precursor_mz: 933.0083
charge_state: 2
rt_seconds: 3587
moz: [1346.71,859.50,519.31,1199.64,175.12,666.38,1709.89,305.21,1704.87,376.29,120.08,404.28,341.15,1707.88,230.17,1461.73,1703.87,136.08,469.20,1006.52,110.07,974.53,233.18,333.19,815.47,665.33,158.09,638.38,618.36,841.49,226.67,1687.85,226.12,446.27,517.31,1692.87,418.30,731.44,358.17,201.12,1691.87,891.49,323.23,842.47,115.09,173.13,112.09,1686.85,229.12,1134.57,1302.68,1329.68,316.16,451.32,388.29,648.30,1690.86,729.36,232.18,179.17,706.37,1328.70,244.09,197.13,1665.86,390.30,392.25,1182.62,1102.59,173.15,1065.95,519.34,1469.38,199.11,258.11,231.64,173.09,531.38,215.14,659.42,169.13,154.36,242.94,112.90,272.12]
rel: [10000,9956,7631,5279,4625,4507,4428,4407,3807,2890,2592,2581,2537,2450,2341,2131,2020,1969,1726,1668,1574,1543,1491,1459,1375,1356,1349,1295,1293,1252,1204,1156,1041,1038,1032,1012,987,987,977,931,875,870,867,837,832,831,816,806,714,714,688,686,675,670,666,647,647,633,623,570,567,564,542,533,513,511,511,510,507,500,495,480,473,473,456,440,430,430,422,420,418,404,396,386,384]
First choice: (tmtpro)-VDFPQDQLTALTGR
Estimated confidence: 99%
Modified residues: a TMTpro tag on the N-terminus
Molecular formula: C76[13C]7H134N20[15N]2O26
Error: +0.3 ppm
Cleavages seen: 12 of 13
Organism: Homo sapiens
Measured neutral mass: 1864.002 Da
Peak assignments:
175.12: y(1)+
333.19: y(3)+
446.27: y(4)+
517.31: y(5)+
618.36: y(6)+
731.44: y(7)+
859.50: y(8)+
974.53: y(9)+
1102.59: y(10)+
1199.64: y(11)+
1346.71: y(12)+
1461.73: y(13)+
404.28: b(1)+
519.31: b(2)+
666.38: b(3)+
891.49: b(5)+
1006.52: b(6)+
1134.57: b(7)+
158.09: y(1)-NH3+
316.16: y(3)-NH3+
841.49: y(8)-H2O+
842.47: y(8)-NH3+
1182.62: y(11)-NH3+
1328.70: y(12)-H2O+
1329.68: y(12)-NH3+
376.29: a(1)+
638.38: a(3)+
173.09: int TA
197.13: int LT-H2O
215.14: int LT
226.12: int PQ
244.09: int QD
341.15: int PQD
469.20: int PQDQ
112.09: imm(R-NH3)
120.08: imm(F)
305.21: tag ion

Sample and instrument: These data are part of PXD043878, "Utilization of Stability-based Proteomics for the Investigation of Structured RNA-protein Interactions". Sample source (organism): Homo sapiens. Experimental condition: strain: LNCaP; material: nuclear lysate. Proteolysis: trypsin. Acquisition details: instrument Orbitrap Exploris 480, fragmentation HCD.